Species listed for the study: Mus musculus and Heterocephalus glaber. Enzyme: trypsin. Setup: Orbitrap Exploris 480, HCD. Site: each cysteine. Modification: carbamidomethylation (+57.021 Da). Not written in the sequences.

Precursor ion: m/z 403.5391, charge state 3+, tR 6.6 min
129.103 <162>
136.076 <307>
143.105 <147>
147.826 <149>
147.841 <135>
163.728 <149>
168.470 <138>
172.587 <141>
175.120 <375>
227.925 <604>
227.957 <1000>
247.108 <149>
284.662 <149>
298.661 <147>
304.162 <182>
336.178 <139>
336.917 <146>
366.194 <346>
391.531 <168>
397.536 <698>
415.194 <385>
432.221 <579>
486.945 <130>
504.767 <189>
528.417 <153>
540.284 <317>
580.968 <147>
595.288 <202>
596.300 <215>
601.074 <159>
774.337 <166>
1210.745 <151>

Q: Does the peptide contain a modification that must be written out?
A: No modification to report.

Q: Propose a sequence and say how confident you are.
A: EARKEYQER (0.99)

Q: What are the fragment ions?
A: 175.120 [y1 +R], 304.162 [y2 +E], 432.221 [y3 +Q], 595.288 [y4 +Y], 504.767 [y7^2 +RKE], 540.284 [y8^2 +A], 415.194 [y3-NH3], 298.661 [b5-H2O^2], 397.536 [p-H2O^3], 136.076 [imm. Y]

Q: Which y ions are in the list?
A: y1, y2, y3, y4, y7 and y8.

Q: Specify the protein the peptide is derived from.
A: Sulfurtransferase (Tst, A0AAX6P8G5, Heterocephalus glaber), residues 81 to 89; it is shared, with other genes numbering 1.

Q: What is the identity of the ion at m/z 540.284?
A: m/z 540.284 = y8^2; the last 8 residues (ARKEYQER), charge 2+.

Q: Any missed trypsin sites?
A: The sequence shows 2: after R3 and K4.